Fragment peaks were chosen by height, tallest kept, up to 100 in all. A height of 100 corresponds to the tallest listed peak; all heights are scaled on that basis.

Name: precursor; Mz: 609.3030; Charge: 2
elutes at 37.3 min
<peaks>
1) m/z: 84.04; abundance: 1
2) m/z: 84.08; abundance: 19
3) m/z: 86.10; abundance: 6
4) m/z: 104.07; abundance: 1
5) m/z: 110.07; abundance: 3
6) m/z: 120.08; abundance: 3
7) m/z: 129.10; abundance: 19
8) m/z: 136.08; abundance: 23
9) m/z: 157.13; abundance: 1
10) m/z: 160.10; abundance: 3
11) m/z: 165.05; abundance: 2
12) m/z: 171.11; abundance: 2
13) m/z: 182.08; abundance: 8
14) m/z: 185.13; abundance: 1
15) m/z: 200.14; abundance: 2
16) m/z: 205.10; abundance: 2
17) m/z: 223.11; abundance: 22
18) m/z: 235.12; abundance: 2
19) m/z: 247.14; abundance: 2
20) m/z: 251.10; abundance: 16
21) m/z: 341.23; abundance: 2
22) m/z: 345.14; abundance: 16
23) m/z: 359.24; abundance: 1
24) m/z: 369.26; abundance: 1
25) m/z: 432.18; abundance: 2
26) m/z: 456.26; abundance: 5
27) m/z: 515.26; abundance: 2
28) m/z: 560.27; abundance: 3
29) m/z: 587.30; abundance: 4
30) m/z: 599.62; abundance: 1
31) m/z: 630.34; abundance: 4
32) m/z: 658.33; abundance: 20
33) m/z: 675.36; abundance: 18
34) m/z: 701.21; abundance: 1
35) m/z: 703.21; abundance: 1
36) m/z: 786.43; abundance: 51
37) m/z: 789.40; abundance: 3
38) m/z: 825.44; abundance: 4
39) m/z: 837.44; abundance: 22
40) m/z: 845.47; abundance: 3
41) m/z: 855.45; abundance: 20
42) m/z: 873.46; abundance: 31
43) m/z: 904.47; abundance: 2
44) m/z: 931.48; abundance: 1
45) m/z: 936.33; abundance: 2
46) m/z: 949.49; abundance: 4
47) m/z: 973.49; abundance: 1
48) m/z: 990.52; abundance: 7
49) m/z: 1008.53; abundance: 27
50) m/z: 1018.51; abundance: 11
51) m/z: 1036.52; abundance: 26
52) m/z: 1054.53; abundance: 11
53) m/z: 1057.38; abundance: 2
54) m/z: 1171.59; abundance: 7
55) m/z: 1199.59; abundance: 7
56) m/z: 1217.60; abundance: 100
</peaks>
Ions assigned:
* 182.08 = y1 +Y
* 345.14 = y2 +Y
* 432.18 = y3 +S
* 560.27 = y4 +K
* 185.13 = b2 +LA
* 341.23 = b3 +R
* 456.26 = b4 +D
* 587.30 = b5 +M
* 658.33 = b6 +A
* 786.43 = b7 +K
* 873.46 = b8 +S
* 1036.52 = b9 +Y
* 855.45 = b8-H2O
* 1018.51 = b9-H2O
* 157.13 = a2
* 630.34 = a6
* 845.47 = a8
* 1008.53 = a9
* 1217.60 = precursor
* 200.14 = int AK
* 223.11 = int SY-CO
* 251.10 = int SY
* 84.08 = imm K-NH3
* 86.10 = imm L/I
* 136.08 = imm Y
Peptide: LARDMAKSYY, probability 99%
Calculated monoisotopic mass: 1216.5910 Da; Source protein: General transcription factor 3C polypeptide 3 (GTF3C3, Q9Y5Q9); Residues the ladder does not order: L1-A2

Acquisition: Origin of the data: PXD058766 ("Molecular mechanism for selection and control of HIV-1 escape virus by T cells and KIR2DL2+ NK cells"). The study covers Homo sapiens and Human immunodeficiency virus 1. There was no protease digestion in this experiment. The mass spectrometer was Q Exactive HF.